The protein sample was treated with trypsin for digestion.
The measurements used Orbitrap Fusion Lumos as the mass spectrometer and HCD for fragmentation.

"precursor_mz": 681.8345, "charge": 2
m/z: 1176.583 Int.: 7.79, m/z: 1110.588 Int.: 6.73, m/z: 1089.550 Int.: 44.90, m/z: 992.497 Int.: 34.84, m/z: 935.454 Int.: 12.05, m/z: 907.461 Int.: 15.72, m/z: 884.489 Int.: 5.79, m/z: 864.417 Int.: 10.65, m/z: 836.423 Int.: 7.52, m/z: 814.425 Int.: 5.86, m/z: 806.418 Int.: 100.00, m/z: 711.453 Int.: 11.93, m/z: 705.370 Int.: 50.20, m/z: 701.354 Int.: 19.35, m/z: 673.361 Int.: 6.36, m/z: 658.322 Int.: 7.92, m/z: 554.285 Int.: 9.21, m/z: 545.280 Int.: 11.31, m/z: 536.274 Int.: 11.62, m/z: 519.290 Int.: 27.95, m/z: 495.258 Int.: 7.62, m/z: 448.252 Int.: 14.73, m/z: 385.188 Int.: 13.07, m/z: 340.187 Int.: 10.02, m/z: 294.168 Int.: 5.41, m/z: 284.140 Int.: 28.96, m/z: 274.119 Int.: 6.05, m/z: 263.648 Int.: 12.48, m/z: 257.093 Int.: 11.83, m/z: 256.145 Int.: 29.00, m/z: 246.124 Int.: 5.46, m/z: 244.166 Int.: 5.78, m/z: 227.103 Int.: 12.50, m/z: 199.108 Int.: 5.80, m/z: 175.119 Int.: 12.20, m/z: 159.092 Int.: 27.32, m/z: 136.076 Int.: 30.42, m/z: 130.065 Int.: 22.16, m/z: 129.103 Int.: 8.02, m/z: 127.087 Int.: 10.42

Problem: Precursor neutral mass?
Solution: 1361.654 Da, calculated as (m/z − 1.00728) × 2.

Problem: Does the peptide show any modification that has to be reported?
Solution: No modifications to list.

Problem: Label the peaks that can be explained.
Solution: 159.09 = imm(W), 175.12 = y1, 246.12 = a2, 256.15 = internal PW-CO, 274.12 = b2, 284.14 = internal PW, 385.19 = internal PWT, 448.25 = y4, 519.29 = y5, 536.27 = y9-H2O++, 545.28 = y9++, 705.37 = y6, 806.42 = y7, 992.50 = y8, 1089.55 = y9, 1176.58 = y10

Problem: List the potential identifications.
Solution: WSPWTWASSVR
Certainty: almost certain, 99%
Looks chimeric with: RHPYFYAPELLYYANK, 3+, precursor 682.35. Ions: 294.17 = b2, 495.26 = y4, 554.29 = b4, 658.32 = y5, 701.35 = b5, 864.42 = b6, 884.49 = y7, 935.45 = b7, 1110.59 = y9